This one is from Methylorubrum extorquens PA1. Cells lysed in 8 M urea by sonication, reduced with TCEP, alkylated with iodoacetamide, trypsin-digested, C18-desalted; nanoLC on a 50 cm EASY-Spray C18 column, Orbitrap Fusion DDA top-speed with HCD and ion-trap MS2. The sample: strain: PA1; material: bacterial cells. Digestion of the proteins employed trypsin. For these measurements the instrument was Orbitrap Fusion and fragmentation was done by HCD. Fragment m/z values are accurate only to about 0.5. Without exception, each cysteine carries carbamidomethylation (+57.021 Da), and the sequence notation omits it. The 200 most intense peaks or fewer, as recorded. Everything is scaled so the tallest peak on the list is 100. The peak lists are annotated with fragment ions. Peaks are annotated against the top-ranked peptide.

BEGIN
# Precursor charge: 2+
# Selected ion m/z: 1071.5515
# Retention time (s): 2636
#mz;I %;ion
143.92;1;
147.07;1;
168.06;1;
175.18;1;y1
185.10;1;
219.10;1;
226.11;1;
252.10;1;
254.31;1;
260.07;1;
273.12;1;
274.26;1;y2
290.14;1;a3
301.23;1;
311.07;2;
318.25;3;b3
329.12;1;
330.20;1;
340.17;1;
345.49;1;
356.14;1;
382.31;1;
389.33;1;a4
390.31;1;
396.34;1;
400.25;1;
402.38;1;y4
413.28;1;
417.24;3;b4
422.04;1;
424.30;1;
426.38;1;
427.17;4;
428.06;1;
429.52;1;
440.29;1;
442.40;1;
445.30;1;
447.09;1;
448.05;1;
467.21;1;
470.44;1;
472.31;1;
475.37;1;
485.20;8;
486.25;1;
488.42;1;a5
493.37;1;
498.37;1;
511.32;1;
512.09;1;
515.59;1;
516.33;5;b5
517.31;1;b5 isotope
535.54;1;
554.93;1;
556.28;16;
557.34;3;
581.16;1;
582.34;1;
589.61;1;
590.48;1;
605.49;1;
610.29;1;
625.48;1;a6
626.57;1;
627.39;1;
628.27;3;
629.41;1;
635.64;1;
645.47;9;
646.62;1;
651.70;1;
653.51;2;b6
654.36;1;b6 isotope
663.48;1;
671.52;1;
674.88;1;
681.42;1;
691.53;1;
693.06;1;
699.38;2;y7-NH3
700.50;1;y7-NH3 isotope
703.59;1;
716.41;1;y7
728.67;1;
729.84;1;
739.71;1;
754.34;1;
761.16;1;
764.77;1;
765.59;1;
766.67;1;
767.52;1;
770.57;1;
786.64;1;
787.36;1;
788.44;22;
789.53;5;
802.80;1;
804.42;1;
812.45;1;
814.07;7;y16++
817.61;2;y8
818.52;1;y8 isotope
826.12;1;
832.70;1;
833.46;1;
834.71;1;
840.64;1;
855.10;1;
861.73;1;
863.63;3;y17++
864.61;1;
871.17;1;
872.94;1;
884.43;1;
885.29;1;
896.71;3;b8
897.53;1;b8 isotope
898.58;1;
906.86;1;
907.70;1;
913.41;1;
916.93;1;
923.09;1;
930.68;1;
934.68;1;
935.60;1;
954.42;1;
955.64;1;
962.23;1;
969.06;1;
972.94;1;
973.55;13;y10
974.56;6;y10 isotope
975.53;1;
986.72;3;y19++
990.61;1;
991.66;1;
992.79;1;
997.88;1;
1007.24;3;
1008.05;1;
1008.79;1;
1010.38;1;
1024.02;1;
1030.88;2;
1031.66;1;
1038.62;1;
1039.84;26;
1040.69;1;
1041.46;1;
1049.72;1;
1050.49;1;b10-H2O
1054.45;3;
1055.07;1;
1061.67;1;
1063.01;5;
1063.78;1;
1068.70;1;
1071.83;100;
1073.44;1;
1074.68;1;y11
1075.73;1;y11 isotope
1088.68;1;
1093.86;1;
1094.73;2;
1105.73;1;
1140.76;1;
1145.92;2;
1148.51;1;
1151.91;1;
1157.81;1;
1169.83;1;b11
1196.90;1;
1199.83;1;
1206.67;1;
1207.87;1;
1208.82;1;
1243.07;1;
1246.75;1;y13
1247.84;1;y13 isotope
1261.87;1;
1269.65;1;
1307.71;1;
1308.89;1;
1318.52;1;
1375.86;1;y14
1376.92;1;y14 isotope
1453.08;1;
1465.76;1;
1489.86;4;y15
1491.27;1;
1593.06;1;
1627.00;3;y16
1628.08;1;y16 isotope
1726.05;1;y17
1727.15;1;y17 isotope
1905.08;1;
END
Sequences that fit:
1. AVM(ox)VVHNETATGVTSNIGAVR | 99%
PTMs: oxidation on M3; Formula: C89H152N28O31S; Measured neutral mass: 2141.088 Da